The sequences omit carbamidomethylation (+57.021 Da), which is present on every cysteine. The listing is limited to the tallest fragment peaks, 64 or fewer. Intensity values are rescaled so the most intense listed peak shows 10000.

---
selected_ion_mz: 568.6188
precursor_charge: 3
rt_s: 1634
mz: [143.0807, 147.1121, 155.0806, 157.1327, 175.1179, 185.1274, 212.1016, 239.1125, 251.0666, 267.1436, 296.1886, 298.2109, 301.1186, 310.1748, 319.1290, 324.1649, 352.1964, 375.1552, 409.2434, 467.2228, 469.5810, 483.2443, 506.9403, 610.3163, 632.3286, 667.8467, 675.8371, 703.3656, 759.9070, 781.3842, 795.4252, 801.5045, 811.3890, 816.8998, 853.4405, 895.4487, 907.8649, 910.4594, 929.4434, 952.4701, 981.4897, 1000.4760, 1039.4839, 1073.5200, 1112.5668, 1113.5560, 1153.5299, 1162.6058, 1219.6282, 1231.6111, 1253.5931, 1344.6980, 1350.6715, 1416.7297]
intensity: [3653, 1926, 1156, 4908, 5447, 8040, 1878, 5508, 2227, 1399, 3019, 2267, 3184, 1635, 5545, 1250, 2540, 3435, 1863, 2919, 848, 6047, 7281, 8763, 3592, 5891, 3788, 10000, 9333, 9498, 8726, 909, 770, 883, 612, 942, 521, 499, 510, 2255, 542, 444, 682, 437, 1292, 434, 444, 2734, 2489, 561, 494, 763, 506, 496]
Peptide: AAGGPMGPLGAKDGDVYK (confident)
Modifications: none; Monoisotopic mass: 1702.8349 Da; Error: -0.2 ppm; Cleavages seen: 10 of 17; Residues whose order the peaks leave open: G3-P5, P8-L9, A11-D15
Peak labels:
ion	m/z
y16++	781.3842
y12++	610.3163
b4-H2O	239.1125
y13++	675.8371
b2	143.0807
y11	1162.6058
y12	1219.6282
y9	952.4701
y1	147.1121
internal GGP	212.1016
y3	409.2434
y2	310.1748
y8	895.4487
y17++	816.8998
y13	1350.6715

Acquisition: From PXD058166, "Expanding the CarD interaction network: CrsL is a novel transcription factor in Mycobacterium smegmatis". The biological material was derived from Mycolicibacterium smegmatis. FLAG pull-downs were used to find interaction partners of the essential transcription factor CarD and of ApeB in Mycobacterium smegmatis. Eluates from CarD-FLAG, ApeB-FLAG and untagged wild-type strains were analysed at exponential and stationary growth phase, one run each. The sample: material: cells; genotype: ApeB-FLAG; treatment: anhydrotetracycline induction; dose: 10 ng/mL anhydrotetracycline; time: stationary phase (24 h); medium: Middlebrook 7H9 with 0.2% glycerol and 0.05% Tween 80; extract: anti-FLAG immunoprecipitation eluate. The protease here was trypsin. MS instrument: Orbitrap Fusion Lumos | fragmentation: HCD.